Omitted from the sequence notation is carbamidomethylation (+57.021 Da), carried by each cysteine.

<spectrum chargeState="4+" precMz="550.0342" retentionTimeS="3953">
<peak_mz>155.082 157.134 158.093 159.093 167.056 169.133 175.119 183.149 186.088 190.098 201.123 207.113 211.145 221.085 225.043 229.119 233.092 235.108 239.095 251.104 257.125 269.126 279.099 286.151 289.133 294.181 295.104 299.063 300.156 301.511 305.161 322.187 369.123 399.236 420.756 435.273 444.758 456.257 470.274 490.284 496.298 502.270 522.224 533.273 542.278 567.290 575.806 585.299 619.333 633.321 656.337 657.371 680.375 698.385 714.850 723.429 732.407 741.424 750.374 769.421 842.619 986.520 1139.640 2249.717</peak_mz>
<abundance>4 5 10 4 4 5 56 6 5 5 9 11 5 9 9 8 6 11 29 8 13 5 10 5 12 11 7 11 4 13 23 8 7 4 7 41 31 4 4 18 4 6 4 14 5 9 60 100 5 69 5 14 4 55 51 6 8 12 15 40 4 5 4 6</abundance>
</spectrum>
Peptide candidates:
  ERLADLAYDFDRLEALMR	near certain, 99%
Mods: none; Share of listed intensity explained: 68%; Backbone bonds with an ion: 13 of 17
Peaks accounted for:
- 175.119: y1
- 490.284: y4
- 732.407: y6
- 444.758: y7++
- 502.270: y8++
- 575.806: y9++
- 633.321: y10++
- 714.850: y11++
- 750.374: y12++
- 286.151: b2
- 399.236: b3
- 470.274: b4
- 585.299: b5
- 698.385: b6
- 769.421: b7
- 158.093: y1-NH3
- 289.133: y2-NH3
- 986.520: y8-NH3
- 269.126: b2-NH3
- 567.290: b5-H2O
- 680.375: b6-H2O
- 741.424: a7
- 201.123: int. DL-CO
- 207.113: int. AY-CO
- 229.119: int. DL
- 235.108: int. AY
- 251.104: int. YD-CO
- 279.099: int. YD
- 300.156: int. LAD
- 456.257: int. RLAD

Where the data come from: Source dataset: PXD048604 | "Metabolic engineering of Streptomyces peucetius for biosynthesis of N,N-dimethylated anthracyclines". Sample from Streptomyces peucetius subsp. caesius. The digesting enzyme was trypsin. The fragmentation method was HCD, and the measurements were made on Q Exactive HF.